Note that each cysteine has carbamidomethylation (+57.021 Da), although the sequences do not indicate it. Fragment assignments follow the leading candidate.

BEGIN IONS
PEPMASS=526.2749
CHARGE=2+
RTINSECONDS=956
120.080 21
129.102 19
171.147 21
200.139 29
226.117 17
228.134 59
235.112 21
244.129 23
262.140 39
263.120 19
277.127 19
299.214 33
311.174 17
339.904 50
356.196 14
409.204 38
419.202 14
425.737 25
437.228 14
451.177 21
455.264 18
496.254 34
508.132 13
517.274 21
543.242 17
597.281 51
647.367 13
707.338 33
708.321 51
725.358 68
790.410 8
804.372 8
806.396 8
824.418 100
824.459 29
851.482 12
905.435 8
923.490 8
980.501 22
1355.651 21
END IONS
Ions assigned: 120.08: imm. F | 129.10: y1-H2O | 200.14: a3 | 228.13: b3 | 244.13: y2-H2O | 262.14: y2 | 409.20: y3 | 455.26: b5 | 517.27: precursor-H2O²⁺ | 597.28: y5 | 707.34: y6-H2O | 708.32: y6-NH3 | 725.36: y6 | 790.41: b8 | 806.40: y7-H2O | 824.42: y7 | 905.44: b9 | 923.49: y8 | 980.50: y9
Call: AGVVQTSFDK
Assignment confidence: 99%
Molecular formula: C46H74N12O16
Mass error: +0.6 ppm
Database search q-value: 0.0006

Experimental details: Recorded for this sample: organism: Mycobacterium bovis BCG; medium: Sauton medium; extract: SDS-PAGE gel band, in-gel trypsin digest. Protease: trypsin. The instrument was TripleTOF 5600.